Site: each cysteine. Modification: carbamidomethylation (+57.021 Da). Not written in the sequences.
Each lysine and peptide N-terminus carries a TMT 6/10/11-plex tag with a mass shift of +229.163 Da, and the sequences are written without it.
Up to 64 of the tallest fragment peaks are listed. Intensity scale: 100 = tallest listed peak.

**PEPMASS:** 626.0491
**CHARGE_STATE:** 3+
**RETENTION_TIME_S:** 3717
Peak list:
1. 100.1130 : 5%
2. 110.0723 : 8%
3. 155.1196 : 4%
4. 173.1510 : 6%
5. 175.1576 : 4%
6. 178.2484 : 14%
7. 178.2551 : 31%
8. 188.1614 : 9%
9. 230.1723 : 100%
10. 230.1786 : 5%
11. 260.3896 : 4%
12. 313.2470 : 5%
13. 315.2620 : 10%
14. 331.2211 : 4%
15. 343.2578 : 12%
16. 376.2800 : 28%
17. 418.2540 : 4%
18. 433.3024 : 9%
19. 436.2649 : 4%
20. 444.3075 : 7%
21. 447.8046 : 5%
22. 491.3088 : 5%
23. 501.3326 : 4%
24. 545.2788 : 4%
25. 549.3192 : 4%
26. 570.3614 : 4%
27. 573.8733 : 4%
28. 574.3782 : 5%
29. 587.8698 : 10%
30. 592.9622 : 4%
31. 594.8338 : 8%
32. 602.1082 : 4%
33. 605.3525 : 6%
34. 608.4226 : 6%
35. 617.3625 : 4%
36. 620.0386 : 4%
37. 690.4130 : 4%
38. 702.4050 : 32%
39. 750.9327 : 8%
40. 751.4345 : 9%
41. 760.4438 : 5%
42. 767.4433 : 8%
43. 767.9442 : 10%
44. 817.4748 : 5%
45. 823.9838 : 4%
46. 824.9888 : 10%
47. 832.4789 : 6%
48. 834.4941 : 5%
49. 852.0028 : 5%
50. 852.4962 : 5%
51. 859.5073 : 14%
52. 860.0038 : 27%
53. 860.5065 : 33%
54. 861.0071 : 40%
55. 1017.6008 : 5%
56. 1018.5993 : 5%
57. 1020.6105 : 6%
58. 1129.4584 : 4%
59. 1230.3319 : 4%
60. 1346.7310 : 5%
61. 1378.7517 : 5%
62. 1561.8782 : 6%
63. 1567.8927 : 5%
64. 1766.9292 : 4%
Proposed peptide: LTGTSAGKPNDK (prob. 99%)
Bonds covered: 9 of 11
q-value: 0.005
From protein: Urocanate reductase (Dhaf_1713, B8FPU5)
Residues: 173-184
Order not fixed by the main ion series: T4-A6
Assigned peaks: cleaved tag 230.17 | y4 702.41 | y1 376.28 | b1 343.26 | a1 315.26 | y11 2+ isotope 767.94 | b8 2+ 587.87 | b11 2+ isotope 751.43 | b11 2+ 750.93 | y11 2+ 767.44 | b2 444.31 | y3 605.35 | b7 817.47 | y2 491.31 | b6 760.44 | b3 501.33

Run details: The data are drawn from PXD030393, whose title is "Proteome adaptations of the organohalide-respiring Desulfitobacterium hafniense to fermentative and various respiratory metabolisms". Taxonomy: Desulfitobacterium hafniense DCB-2. Experimental condition: strain: DCB-2; material: cells; extract: OFF-Gel peptide fraction; fraction: 11. Enzymatic digestion was performed using trypsin. The instrument in this experiment was Orbitrap Fusion Lumos; ions were fragmented by HCD.